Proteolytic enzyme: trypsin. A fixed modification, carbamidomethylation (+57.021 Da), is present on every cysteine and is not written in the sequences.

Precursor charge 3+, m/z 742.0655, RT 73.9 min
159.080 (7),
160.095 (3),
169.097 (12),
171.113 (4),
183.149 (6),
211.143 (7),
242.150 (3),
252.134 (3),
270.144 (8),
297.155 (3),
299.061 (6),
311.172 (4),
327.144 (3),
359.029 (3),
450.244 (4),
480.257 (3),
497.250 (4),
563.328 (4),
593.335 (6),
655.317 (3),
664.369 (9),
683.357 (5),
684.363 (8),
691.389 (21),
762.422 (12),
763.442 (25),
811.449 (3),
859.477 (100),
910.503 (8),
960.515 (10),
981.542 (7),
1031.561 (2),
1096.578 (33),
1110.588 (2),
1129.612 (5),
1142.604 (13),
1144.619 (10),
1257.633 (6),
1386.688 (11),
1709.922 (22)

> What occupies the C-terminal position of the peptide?
Arginine (R)

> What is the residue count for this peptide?
Number of residues: 22.

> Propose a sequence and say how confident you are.
LQTHLAVFADPATPAGALFAGR [near certain]

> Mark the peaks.
859.477 [y9]; 1096.578 [b10]; 763.442 [b7]; 691.389 [y7]; 762.422 [y8]; 169.097 [int(PA)]; 960.515 [y10]; 664.369 [b6]; 270.144 [int(PAT)]; 910.503 [b8]; 981.542 [b9]; 593.335 [b5]; 683.357 [b13++]; 563.328 [y5]; 450.244 [y4]; 171.113 [int(AV)]; 252.134 [int(PAT-H2O)]; 297.155 [int(PAGA)]; 242.150 [b2]; 480.257 [b4]; 1110.588 [y12-H2O]; 1031.561 [y11]

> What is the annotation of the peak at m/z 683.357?
Identity of m/z 683.357: b13++ - the first 13 residues (LQTHLAVFADPAT), charge 2+.

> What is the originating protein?
Heterokaryon incompatibility domain-containing protein (SMACR_09320, A0A8S8ZLB9), residues 117 to 138.